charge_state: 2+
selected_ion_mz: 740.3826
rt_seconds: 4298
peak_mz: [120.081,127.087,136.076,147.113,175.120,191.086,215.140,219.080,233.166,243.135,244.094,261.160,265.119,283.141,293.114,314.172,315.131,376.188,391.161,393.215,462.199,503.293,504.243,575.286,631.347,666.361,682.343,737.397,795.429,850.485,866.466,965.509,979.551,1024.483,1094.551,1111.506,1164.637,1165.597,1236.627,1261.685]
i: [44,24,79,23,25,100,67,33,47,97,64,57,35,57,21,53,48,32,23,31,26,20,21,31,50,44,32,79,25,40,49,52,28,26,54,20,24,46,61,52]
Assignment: M[Oxidation]APGQLALFSVSDK
Match confidence: 98%
Mods: oxidation on M1 | Chemical formula: C65H106N16O21S | Mass error: +4.5 ppm | Intensity explained: 30% | Bond coverage: 7 of 13 | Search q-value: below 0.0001 | From protein: Bifunctional purine biosynthesis protein ATIC (ATIC, P31939) | Protein's organism: Homo sapiens | Observed mass: 1478.751 Da
Interpreted peaks: 120.081 -> immonium F; 147.113 -> y1; 191.086 -> a2; 219.080 -> b2; 283.141 -> internal-PGQ; 631.347 -> y12(2+); 682.343 -> y6; 795.429 -> y7; 866.466 -> y8; 979.551 -> y9; 1164.637 -> y11; 1261.685 -> y12
Looks chimeric with: LEAAEDIAYQLSR, 2+, precursor 739.88. Ions: 175.120 -> y1; 243.135 -> b2; 314.172 -> b3; 503.293 -> y4; 666.361 -> y5; 737.397 -> y6; 850.485 -> y7; 965.509 -> y8; 1094.551 -> y9; 1165.597 -> y10; 1236.627 -> y11

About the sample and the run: Origin (species): Homo sapiens. The sample: strain: U-2 OS; material: cells. Digestion was done with trypsin. How were the spectra acquired? On Q Exactive HF, using HCD.